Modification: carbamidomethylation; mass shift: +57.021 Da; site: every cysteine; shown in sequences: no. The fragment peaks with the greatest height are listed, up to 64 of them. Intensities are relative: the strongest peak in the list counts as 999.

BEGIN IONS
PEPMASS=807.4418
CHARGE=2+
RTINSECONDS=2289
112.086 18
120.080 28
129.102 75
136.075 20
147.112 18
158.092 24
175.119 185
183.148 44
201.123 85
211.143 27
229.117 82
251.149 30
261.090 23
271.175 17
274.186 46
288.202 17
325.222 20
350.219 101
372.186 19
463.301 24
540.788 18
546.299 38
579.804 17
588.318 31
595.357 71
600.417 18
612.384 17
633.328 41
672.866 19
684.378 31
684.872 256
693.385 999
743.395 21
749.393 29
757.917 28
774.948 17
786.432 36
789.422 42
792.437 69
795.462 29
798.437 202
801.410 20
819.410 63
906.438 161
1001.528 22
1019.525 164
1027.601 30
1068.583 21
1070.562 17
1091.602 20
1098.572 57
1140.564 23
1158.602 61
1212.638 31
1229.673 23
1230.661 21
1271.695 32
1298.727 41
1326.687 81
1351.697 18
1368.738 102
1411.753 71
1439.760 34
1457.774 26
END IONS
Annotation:
175.12,y1
288.20,y2
546.30,y5
633.33,y6
819.41,y7
906.44,y8
1019.53,y9
588.32,y10++
693.39,y12++
229.12,b2
595.36,b5
795.46,b7
1068.58,b9
1212.64,b11
1326.69,b12
1439.76,b13
158.09,y1-NH3
271.18,y2-NH3
801.41,y7-H2O
1001.53,y9-H2O
1158.60,y10-NH3
579.80,y10-NH3++
1271.70,y11-NH3
1368.74,y12-NH3
684.38,y12-H2O++
684.87,y12-NH3++
749.39,y13-NH3++
201.12,a2
798.44,prec-H2O++
183.15,internal PL-CO
211.14,internal PL
372.19,internal GSNI
112.09,imm R-NH3
Putative peptide: VEPLRISWSGSNIR
Probability: 0.99
Mods: none | Error: +0.3 ppm | Bond coverage: 10 of 13 | Observed mass: 1612.869 Da | Stretches of unproven order: V1-E2, P3-L4, G10-S11

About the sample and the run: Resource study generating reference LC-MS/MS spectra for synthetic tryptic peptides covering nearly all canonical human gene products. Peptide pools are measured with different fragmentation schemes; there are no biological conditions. Sample conditions: run type: standard. For these spectra the fragmentation method was HCD. Material: synthetic peptides.